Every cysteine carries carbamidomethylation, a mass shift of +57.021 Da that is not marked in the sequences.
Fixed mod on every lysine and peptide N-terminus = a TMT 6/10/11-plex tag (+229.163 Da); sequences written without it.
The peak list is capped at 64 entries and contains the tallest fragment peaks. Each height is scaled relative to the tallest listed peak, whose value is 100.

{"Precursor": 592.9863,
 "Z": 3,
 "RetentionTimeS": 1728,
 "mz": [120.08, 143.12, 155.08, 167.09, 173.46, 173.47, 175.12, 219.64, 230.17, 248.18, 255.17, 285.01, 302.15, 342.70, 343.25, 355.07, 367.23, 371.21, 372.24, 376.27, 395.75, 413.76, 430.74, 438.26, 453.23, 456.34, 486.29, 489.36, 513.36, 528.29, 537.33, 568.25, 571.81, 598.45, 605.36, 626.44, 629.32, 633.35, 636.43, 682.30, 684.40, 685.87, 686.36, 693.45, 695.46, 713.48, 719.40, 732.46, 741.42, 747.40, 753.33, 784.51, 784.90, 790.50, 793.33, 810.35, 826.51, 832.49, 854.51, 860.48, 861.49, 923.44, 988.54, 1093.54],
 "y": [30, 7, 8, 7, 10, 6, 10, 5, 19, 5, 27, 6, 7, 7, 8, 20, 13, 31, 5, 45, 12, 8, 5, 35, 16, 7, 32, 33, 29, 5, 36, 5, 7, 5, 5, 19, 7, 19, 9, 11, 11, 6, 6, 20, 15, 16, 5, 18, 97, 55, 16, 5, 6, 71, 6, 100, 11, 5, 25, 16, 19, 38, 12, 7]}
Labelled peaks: y1 = 175.12, y3 = 453.23, y4 = 568.25, y5 = 682.30, y6 = 753.33, y7 = 810.35, y8 = 923.44, y10 = 1093.54, b1 = 367.23, b2 = 438.26, b2++ = 219.64, b3 = 537.33, b4 = 684.40, b4++ = 342.70, b5 = 741.42, b5++ = 371.21, b6 = 854.51, y7-NH3 = 793.33, a6 = 826.51, Imm-F = 120.08, cleaved tag = 230.17
ID: HAVFGILGANDMFR (prob. 99%)
Calculated mass: 1775.9344 Da
Error: +1.5 ppm
Explained intensity: 45%
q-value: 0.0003
Protein match: Uncharacterized protein (CTHT_0005230, G0RY33)
Location: 440-453
Protein's organism: Chaetomium thermophilum

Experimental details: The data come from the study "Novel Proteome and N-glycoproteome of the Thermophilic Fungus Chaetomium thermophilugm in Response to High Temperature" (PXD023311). The sample analysed here came from Thermochaetoides thermophila. Conditions of this sample: strain: CGMCC 3.17990; material: mycelium; medium: CCM medium; time: 3 days growth; temperature: 30, 50 and 55 °C mixed in one TMT set; fraction: 11. Proteolysis was carried out with trypsin. Instrument used: Q Exactive Plus. Fragmentation used: HCD.